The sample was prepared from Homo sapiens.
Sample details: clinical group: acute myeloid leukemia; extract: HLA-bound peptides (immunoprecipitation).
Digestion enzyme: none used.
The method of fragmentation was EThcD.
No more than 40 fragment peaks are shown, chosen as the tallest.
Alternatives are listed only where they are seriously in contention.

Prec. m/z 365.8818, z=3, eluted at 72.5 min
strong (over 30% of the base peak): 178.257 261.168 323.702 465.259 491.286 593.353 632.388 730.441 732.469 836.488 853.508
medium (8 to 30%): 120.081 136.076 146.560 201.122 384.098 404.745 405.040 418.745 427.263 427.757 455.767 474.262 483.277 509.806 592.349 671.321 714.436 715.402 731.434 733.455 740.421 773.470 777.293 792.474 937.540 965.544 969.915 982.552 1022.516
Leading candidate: SRFGKFIQL (secure)
Modified residues: none
Molecular formula: C52H82N14O12
Mass error: -0.1 ppm
Share of listed intensity explained: 48%
Cleavages seen: 6 of 8
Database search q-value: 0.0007
Protein match: Unconventional myosin-XIX (MYO19, Q96H55)
Organism: Homo sapiens
Order not fixed by the main ion series: S1-R2, F3-G4
Annotation:
- 632.39: z5
- 836.49: b7
- 418.75: b7(2+)
- 261.17: c2
- 465.26: c4
- 593.35: c5
- 740.42: c6
- 853.51: c7
- 427.26: c7(2+)
- 491.29: c8(2+)
- 474.26: b8-NH3(2+)
- 592.35: c5-H
- 120.08: Imm-F